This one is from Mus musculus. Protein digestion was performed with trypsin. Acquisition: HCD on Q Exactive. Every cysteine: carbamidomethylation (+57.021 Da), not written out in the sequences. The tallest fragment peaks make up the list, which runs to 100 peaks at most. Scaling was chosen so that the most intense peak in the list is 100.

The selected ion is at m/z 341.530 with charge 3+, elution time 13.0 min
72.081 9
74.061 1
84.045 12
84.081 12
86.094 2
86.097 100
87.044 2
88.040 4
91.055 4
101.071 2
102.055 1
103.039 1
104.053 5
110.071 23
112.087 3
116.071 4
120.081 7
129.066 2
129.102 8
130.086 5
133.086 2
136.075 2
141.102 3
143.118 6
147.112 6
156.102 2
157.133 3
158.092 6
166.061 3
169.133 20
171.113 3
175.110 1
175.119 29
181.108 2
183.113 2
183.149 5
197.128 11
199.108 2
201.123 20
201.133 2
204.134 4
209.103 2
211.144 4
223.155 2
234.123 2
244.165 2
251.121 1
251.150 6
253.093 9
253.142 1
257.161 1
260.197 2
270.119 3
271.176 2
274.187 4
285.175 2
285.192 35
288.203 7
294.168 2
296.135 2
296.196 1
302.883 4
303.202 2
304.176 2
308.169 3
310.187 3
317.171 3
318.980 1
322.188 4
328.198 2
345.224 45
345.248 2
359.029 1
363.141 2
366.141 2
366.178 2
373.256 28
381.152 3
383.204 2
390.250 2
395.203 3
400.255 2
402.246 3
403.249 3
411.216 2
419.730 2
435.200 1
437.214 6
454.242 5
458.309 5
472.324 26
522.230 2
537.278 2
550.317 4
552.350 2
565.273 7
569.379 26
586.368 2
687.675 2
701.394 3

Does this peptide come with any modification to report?
No, none.

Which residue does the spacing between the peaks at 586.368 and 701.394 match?
Gap of 115.026 observed, consistent with residue mass 115.027 for aspartate (D).

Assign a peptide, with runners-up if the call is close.
ALHDQLGLR [0.99]

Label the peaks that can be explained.
86.097 is immonium L/I; 345.224 is y3; 175.119 is y1; 110.071 is immonium H; 84.045 is immonium Q-NH3; 565.273 is b5; 288.203 is y2; 437.214 is b4; 158.092 is y1-NH3; 458.309 is y4; 88.040 is immonium D; 322.188 is b3; 157.133 is a2; 701.394 is y6; 381.152 is int(HDQ); 112.087 is immonium R-NH3; 101.071 is immonium Q; 328.198 is y3-NH3; 366.178 is int(LHD); 419.730 is y7(2+); 537.278 is a5; 304.176 is b3-H2O; 411.216 is y7-NH3(2+); 586.368 is y5; 285.175 is y5-NH3(2+); 271.176 is y2-NH3

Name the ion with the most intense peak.
The ion at m/z 86.097 is immonium L/I, corresponding to the immonium ion of leucine or isoleucine.